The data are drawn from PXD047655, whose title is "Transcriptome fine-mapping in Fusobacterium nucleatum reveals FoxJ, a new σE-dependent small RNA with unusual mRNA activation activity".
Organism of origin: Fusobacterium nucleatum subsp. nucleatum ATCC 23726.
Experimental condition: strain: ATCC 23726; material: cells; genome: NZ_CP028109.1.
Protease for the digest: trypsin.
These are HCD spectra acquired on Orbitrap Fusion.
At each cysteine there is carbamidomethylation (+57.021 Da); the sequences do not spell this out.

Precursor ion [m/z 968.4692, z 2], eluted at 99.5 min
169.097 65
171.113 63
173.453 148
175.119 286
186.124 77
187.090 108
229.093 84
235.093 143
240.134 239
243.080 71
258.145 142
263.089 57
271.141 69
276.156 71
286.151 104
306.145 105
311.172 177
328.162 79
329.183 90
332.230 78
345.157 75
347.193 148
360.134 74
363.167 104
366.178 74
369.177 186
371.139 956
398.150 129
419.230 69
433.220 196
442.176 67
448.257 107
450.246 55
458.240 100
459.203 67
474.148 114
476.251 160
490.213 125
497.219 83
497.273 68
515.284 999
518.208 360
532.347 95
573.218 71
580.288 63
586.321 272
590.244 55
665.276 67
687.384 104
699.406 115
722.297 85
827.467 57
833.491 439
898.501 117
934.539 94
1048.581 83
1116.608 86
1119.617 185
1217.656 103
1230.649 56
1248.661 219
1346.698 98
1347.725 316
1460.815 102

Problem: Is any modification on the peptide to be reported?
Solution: The answer is no.

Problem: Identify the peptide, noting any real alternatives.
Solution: {"MMGGNVETFAAQLAPAAEK": 0.99}

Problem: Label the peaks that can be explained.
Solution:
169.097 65 none
171.113 63 none
173.453 148 none
175.119 286 none
186.124 77 none
187.090 108 none
229.093 84 int GGN
235.093 143 a2
240.134 239 int APA
243.080 71 none
258.145 142 y2-H2O
263.089 57 b2
271.141 69 int GNV
276.156 71 y2
286.151 104 none
306.145 105 none
311.172 177 int APAA
328.162 79 int GGNV
329.183 90 y3-H2O
332.230 78 none
345.157 75 none
347.193 148 y3
360.134 74 int MGGN
363.167 104 none
366.178 74 none
369.177 186 int PAAE
371.139 956 none
398.150 129 none
419.230 69 none
433.220 196 none
442.176 67 none
448.257 107 none
450.246 55 none
458.240 100 none
459.203 67 none
474.148 114 b5-NH3
476.251 160 none
490.213 125 none
497.219 83 none
497.273 68 y5-H2O
515.284 999 y5
518.208 360 none
532.347 95 none
573.218 71 b6-NH3
580.288 63 none
586.321 272 y6
590.244 55 b6
665.276 67 none
687.384 104 none
699.406 115 y7
722.297 85 none
827.467 57 y8
833.491 439 none
898.501 117 y9
934.539 94 none
1048.581 83 none
1116.608 86 y11
1119.617 185 none
1217.656 103 y12
1230.649 56 none
1248.661 219 none
1346.698 98 y13
1347.725 316 none
1460.815 102 none
Likely also present: GISAFIVEANTPGFSIGKK, 2+, precursor 968.53. Ions: b2 171.113; y3 332.230; b5 476.251; y5 532.347; y8 833.491; y9 934.539; y10 1048.581; y11 1119.617; y12 1248.661; y13 1347.725; y14 1460.815